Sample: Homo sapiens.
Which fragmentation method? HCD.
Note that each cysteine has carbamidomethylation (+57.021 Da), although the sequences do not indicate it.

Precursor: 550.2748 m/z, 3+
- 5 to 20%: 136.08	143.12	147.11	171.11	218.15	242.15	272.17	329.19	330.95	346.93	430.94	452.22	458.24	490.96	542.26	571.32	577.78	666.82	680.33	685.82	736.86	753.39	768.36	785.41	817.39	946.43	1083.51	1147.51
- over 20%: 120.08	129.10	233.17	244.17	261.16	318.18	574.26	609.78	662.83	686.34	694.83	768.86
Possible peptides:
1. LFGLASNEHDLSM(+15.99)AK, probability 0.99
Modified residues: oxidation on M13
Elemental formula: C71H113N19O24S
Calculated mass: 1647.7927 Da
Explained intensity: 80%
Protein: DCC-interacting protein 13-beta (APPL2, Q8NEU8)
Neutral mass: 1647.803 Da
Explained peaks:
147.11: y1
218.15: y2
452.22: y4
680.33: y6
817.39: y7
946.43: y8
1147.51: y10
574.26: y10(2+)
609.78: y11(2+)
694.83: y13(2+)
768.36: y14(2+)
261.16: b2
318.18: b3
129.10: y1-H2O
753.39: y7-CH4SO
1083.51: y10-CH4SO
542.26: y10-CH4SO(2+)
577.78: y11-CH4SO(2+)
662.83: y13-CH4SO(2+)
685.82: y13-H2O(2+)
571.32: b6-H2O
233.17: a2
143.12: internal GL-CO
171.11: internal GL
242.15: internal GLA
120.08: imm(F)
768.86: y14(2+)+i